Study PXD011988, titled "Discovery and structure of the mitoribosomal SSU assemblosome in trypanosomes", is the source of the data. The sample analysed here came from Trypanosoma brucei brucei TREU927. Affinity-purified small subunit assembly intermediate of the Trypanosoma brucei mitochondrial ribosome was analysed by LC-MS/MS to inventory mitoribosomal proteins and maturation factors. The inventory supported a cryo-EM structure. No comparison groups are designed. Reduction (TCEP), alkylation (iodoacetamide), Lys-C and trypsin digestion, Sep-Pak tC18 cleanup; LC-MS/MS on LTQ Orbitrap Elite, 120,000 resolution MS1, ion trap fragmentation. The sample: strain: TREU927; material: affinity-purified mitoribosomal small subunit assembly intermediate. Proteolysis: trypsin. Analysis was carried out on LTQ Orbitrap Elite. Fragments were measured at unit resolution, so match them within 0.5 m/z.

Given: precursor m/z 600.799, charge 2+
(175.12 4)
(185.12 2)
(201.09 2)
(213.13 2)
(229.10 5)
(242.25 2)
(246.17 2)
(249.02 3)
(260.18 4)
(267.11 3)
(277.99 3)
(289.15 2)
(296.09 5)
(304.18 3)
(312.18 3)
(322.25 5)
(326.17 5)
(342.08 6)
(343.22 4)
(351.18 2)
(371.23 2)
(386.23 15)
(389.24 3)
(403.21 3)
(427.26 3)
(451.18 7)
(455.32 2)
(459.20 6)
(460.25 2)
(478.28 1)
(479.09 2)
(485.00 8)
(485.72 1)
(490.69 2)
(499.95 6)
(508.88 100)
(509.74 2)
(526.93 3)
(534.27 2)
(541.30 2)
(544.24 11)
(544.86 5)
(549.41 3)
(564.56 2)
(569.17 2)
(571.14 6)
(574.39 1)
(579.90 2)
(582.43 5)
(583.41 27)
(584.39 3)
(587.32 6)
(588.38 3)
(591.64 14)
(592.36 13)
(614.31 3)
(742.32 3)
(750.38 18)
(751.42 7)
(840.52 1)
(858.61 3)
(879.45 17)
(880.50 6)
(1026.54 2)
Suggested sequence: LAHEYQFHR - very strong, 99%
Chemical formula: C55H77N17O14; Calculated monoisotopic mass: 1199.5836 Da; Explained intensity: 55%; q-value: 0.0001; Protein: GTP-binding protein, putative (Tb09.211.0810, Q38E75); Location: 185-193; Species: Trypanosoma brucei; Neutral mass: 1199.583 Da
Annotation: 175.12 y1, 185.12 b2, 304.18 b3-H2O, 312.18 y2, 322.25 b3, 451.18 b4, 459.20 y3, 460.25 y3 iso1, 508.88 y7 2+, 544.24 y8 2+, 587.32 y4, 588.38 y4 iso1, 591.64 precursor-H2O 2+, 614.31 b5, 742.32 b6, 750.38 y5, 751.42 y5 iso1, 879.45 y6, 880.50 y6 iso1, 1026.54 b8